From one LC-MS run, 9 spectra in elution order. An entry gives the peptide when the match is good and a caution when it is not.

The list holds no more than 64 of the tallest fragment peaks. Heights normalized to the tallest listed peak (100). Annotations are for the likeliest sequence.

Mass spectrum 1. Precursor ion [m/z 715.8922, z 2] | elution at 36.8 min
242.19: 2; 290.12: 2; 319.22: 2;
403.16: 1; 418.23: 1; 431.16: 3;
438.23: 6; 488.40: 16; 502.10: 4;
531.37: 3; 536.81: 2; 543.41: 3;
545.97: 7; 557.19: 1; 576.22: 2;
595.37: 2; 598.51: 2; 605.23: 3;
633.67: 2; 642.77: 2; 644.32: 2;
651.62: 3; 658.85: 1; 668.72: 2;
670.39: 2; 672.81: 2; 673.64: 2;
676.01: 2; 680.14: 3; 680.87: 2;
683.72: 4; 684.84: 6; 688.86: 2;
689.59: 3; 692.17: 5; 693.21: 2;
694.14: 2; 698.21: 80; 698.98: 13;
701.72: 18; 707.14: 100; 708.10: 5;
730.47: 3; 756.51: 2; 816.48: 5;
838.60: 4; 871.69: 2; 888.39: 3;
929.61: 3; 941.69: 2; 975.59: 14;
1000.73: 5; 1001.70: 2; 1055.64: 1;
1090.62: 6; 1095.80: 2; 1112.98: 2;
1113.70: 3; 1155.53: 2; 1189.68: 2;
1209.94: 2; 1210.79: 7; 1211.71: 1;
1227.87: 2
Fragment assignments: y5+ = 531.37 | y8+ +GHI = 838.60 | y9+ +H = 975.59 | y9++ = 488.40 | y10+ +N[+0.9840] = 1090.62 | y10++ = 545.97 | b4-H2O+ = 438.23 | b10-NH3+ = 1095.80 | b11-NH3+ = 1210.79 | prec-H2O++ = 707.14 | b11-NH3+ 13C = 1211.71
Top hit: QLVN[+0.9840]HGHILVDGK, probability 99%
Mods: deamidation on N4
Precursor mass error: +1.5 ppm
Observed mass: 1429.770 Da
Order not fixed by the main ion series: Q1-V3, G6-I8, L9-K13

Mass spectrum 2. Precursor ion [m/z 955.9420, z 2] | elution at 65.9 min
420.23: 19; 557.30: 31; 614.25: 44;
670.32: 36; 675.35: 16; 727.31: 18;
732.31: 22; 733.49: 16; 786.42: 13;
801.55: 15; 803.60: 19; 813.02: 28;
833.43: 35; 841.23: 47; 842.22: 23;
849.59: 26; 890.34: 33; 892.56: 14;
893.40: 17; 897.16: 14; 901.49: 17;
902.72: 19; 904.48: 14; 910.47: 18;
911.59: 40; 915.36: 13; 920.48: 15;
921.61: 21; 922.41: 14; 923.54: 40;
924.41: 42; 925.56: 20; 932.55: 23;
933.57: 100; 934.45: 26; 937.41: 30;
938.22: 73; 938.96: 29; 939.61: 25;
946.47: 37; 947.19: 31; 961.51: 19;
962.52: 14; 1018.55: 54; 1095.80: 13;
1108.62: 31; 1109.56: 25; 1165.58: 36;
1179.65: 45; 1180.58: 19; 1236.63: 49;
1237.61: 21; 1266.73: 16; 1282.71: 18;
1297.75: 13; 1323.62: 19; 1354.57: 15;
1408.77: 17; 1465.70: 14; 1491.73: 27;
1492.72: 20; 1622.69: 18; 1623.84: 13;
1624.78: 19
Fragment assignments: y4+ = 420.23 | y5+ +H[+57.0215] = 614.25 | y6+ +L = 727.31 | y7+ +Y = 890.34 | y8+ +A = 961.51 | y9+ +G = 1018.55 | y10+ +F = 1165.58 | y11+ +A = 1236.63 | y13+ +ND = 1465.70 | y15++ +TD = 841.23 | b6+ = 675.35 | b8+ +AF = 893.40 | b12+ = 1297.75 | b13+ +H[+57.0215] = 1491.73 | b14+ +M = 1622.69 | prec-H2O++ = 946.47 | y8+ 13C = 962.52 | y11+ 13C = 1237.61 | b13+ 13C = 1492.72 | b14+ 13C = 1623.84
Top hit: TKTDNDAFGAYLH[+57.0215]MGGR, probability 45%; [+57.0215]-TKTDNDAFGAYLHMGGR, probability 10%
Observed mass: 1909.869 Da

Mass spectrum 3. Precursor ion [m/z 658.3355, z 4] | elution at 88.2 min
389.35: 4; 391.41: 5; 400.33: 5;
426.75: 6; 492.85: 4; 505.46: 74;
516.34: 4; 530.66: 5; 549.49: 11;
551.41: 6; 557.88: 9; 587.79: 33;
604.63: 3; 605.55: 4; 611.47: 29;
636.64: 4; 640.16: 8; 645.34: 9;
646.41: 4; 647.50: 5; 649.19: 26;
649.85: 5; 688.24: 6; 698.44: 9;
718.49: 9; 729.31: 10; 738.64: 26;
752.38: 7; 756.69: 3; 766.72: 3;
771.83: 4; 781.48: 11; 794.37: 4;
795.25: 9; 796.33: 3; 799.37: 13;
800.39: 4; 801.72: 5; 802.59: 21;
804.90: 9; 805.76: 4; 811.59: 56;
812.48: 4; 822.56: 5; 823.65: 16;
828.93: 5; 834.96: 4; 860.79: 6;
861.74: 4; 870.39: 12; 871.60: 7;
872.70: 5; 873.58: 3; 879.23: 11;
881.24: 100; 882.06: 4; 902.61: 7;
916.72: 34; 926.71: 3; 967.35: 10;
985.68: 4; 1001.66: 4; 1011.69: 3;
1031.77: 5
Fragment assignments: y6+ = 718.49 | y8++ +YK = 505.46 | y12++ = 738.64 | y13++ +I = 795.25 | y14++ +G = 823.65 | y14+++ = 549.49 | y15++ +N[+0.9840] = 881.24 | y15+++ = 587.79 | y16++ +A = 916.72 | y16+++ = 611.47 | y17+++ +T = 645.34 | b4+ = 551.41 | b5+ +F = 698.44 | b6+ +T = 799.37 | b7+ +A = 870.39 | b14++ = 811.59 | b6-H2O+ = 781.48 | b14-H2O++ = 802.59 | y17++ or b8-H2O+ = 967.35 | b6+ 13C = 800.39
Top hit: KVC[+57.0215]YFTAN[+0.9840]GITHIDYKDTELLK, probability 85%
Mods: carbamidomethylation on C3 and deamidation on N8
Precursor mass error: +1.2 ppm
Observed mass: 2629.313 Da
Order not fixed by the main ion series: K1-Y4, T11-D14, Y15-K16, D17-K22

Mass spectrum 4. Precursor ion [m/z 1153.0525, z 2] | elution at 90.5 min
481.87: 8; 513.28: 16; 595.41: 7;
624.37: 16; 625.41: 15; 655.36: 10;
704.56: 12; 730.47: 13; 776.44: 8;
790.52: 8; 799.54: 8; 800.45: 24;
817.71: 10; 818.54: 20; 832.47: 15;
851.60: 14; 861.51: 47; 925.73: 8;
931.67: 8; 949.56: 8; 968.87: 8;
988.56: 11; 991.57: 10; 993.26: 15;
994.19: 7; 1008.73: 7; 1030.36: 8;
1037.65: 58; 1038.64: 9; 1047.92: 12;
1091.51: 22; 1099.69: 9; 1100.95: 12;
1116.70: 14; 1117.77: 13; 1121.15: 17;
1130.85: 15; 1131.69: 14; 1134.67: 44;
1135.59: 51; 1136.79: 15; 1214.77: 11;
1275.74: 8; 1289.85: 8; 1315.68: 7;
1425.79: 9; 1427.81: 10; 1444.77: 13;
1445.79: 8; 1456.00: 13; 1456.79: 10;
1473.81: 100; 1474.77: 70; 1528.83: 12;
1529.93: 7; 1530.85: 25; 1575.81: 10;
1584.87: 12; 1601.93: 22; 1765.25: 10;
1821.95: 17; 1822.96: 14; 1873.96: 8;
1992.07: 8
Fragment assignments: y6+ = 730.47 | y7+ +M = 861.51 | y9+ +TE = 1091.51 | y11+ +LA = 1275.74 | y13+ +PT = 1473.81 | y14+ +Q = 1601.93 | y16+ +GY = 1821.95 | y18+ +AV = 1992.07 | b8+ = 832.47 | b12+ = 1214.77 | b13+ +T = 1315.68 | b14+ +E = 1444.77 | b15+ +M = 1575.81 | b18+ +GQL = 1873.96 | y5-H2O+ = 655.36 | y14-NH3+ = 1584.87 | b14-NH3+ = 1427.81 | a6+ = 513.28 | b14+ 13C = 1445.79 | y13+ 13C = 1474.77 | y16+ 13C = 1822.96
Top hit: M[+15.9949]PS[-18.0106]AVGYQPTLATEMGQLQER, probability 80%
Observed mass: 2304.090 Da

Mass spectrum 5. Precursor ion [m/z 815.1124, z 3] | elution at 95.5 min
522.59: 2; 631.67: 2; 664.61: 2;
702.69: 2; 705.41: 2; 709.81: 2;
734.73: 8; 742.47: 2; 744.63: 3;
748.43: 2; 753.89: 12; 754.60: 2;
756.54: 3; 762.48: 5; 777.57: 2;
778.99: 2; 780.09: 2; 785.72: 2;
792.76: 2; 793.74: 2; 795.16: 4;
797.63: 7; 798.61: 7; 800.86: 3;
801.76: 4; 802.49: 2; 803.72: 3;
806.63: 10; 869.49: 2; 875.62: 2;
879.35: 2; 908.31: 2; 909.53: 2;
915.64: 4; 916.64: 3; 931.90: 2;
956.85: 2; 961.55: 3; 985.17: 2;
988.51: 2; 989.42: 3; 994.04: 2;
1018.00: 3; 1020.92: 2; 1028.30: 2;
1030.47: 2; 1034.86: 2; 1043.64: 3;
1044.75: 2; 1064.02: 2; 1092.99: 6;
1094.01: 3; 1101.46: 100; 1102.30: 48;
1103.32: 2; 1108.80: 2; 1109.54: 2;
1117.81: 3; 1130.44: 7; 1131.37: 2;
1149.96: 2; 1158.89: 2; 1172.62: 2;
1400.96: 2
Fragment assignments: y7+ = 744.63 | y8+ +G = 801.76 | y9+ +N = 915.64 | y10++ +K = 522.59 | y11+ +D = 1158.89 | y20++ = 1101.46 | y20+++ = 734.73 | b17++ = 956.85 | y9+ 13C = 916.64
Top hit: [+57.0215]-GKPQIEVTFDIDKNGIVNVTAK, probability 60%; GK[+57.0215]PQIEVTFDIDKNGIVNVTAK, probability 10%
Observed mass: 2442.315 Da

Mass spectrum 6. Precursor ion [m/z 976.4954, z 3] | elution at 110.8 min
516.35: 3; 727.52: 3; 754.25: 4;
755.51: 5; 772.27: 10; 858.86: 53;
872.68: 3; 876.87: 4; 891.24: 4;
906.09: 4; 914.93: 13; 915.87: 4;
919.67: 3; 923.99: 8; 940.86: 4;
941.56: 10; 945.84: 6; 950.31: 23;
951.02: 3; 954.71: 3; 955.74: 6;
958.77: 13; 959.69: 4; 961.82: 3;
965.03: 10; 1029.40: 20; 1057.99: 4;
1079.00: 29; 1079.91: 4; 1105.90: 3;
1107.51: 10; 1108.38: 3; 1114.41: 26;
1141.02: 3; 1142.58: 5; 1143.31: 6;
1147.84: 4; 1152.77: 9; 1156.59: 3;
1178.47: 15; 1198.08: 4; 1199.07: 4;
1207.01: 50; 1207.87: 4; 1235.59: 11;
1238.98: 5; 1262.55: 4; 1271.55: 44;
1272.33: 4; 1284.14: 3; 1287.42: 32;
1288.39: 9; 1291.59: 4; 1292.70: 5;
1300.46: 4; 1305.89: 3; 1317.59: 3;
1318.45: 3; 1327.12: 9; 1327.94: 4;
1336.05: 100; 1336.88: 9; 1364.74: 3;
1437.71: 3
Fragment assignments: y11+ = 1152.77 | y14++ +EGD = 727.52 | y19++ = 1029.40 | y20++ +V = 1079.00 | y21++ +A = 1114.41 | y23++ +GQ = 1207.01 | y24++ +E = 1271.55 | y25++ +E = 1336.05 | b4+ = 516.35 | b7+ +GQA = 772.27 | b20++ = 1107.51 | b23++ +AAN = 1235.59 | b7-H2O+ = 754.25 | b22++ or y22++ = 1178.47 | y25-NH3++ or y25-H2O++ = 1327.12
Top hit: [+57.0215]-SLEEGQAVEFEVVEGDRGPQAANVVKL, probability 60%
Observed mass: 2926.464 Da

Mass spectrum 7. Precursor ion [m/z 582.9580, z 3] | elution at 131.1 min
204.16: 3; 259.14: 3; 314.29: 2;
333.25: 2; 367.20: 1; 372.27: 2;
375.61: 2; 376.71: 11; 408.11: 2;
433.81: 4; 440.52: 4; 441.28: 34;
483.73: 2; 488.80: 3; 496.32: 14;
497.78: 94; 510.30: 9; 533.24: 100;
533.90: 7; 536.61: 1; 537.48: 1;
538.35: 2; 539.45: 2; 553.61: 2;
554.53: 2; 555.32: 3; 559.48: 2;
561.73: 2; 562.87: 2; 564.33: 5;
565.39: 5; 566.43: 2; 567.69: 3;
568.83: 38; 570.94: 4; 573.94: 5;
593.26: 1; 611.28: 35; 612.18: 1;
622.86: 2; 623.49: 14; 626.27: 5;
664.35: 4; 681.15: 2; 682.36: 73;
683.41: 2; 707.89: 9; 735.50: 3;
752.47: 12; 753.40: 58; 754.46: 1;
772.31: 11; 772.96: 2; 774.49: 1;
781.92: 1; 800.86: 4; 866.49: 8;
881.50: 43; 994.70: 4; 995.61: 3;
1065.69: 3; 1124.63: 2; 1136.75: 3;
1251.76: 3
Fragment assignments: nothing assigned
Top hit: no peptide assigned
Observed mass: 1745.852 Da

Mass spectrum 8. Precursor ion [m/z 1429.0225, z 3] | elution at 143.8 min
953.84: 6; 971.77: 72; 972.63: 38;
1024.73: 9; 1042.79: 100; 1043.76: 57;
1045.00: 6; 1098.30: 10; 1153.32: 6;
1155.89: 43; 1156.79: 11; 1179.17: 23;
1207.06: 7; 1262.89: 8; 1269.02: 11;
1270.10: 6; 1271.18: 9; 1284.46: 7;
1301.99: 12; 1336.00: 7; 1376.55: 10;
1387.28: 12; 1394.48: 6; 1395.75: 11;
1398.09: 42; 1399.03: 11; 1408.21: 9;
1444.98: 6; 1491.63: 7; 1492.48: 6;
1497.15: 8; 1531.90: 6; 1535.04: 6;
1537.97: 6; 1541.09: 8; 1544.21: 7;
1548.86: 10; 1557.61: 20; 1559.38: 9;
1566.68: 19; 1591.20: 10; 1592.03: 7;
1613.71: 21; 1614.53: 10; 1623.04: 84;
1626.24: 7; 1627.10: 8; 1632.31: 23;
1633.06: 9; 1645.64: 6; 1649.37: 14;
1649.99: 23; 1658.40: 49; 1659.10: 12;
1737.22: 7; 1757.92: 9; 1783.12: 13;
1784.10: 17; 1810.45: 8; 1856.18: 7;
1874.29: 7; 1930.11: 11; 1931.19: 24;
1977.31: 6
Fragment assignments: y9+ = 971.77 | y10+ +A = 1042.79 | y11+ +I = 1155.89 | y12+ +L = 1269.02 | y13+ +E = 1398.09 | y14+ +V = 1497.15 | y17+ +EM[+15.9949]T = 1874.29 | b18+ = 1930.11 | b24++ = 1271.18 | b27++ +M[+15.9949]TV = 1444.98 | b37++ = 1977.31 | y9-H2O+ = 953.84 | y10-H2O+ = 1024.73 | b16-H2O+ = 1649.99 | b25-H2O++ = 1336.00 | b30-H2O++ = 1613.71 | y9+ 13C = 972.63 | y10+ 13C = 1043.76 | y11+ 13C = 1156.79 | y12+ 13C = 1270.10 | y13+ 13C = 1399.03
Top hit: TTDVTGVVHLPEGTEMVM[+31.9898]PGDNVEM[+15.9949]TVELIAPIAIEDGTR, probability 15%; TTDVTGVVHLPEGTEM[+31.9898]VMPGDNVEM[+15.9949]TVELIAPIAIEDGTR, probability 10%; TTDVTGVVHLPEGTEM[+31.9898]VMP[+15.9949]GDNVEMTVELIAPIAIEDGTR, probability 5%
Observed mass: 4284.046 Da

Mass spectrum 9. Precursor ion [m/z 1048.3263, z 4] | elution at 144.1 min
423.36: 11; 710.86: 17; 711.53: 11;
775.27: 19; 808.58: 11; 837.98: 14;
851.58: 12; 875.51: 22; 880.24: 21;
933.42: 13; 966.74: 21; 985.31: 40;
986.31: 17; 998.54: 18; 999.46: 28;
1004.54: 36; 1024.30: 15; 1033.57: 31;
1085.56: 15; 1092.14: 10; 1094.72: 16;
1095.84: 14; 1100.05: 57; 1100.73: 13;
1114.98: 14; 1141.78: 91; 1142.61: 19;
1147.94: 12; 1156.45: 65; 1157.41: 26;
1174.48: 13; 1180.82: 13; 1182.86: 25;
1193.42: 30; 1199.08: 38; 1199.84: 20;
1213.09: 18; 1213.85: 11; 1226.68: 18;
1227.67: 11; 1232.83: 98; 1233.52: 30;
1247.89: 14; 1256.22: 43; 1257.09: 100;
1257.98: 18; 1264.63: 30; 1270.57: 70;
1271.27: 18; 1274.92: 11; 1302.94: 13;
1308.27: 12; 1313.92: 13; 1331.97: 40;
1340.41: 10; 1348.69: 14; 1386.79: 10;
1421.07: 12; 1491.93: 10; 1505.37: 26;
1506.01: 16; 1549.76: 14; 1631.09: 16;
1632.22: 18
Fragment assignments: y3+ +YIK = 423.36 | y7+ = 851.58 | y8+ +D = 966.74 | y9+ +K = 1094.72 | y12++ +PND = 710.86 | y14+ +PL = 1631.09 | y15++ +K = 880.24 | y17++ +PI = 985.31 | y19++ +DN[+0.9840] = 1100.05 | y20++ +L = 1156.45 | y21++ +L = 1213.09 | y24++ +AIS = 1348.69 | y25+++ +T = 933.42 | y27++ +PD = 1505.37 | y31+++ = 1141.78 | y33+++ +GN = 1199.08 | b34+++ = 1180.82 | y22++ or b36+++ = 1257.09 | y9+ 13C = 1095.84 | y14+ 13C = 1632.22
Top hit: VVAILTGNGLKDPDTAISLLDN[+0.9840]PIKPLPNDKDSIIDYIK, probability 45%; VVAILTGN[+0.9840]GLKDPDTAISLLDNPIKPLPNDKDSIIDYIK, probability 15%; VVAILTGNGLKDPDTAISLLDNPIKPLPN[+0.9840]DKDSIIDYIK, probability 5%
Observed mass: 4189.276 Da

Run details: Sample from Staphylococcus aureus subsp. aureus str. Newman. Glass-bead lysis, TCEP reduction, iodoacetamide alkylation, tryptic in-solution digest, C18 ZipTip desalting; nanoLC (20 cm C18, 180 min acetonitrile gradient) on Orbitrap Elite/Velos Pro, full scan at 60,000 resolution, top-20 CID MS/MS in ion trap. Sample details: strain: Newman; material: cells; medium: chemically defined medium without methionine; treatment: methionine addition after methionine deprivation; dose: 10 mM methionine; time: 60 min after methionine addition; method: Orbitrap Elite, label-free. Protease: trypsin. Peptide fragmentation: CID. Low-resolution MS/MS; allow 0.5 m/z on fragment masses.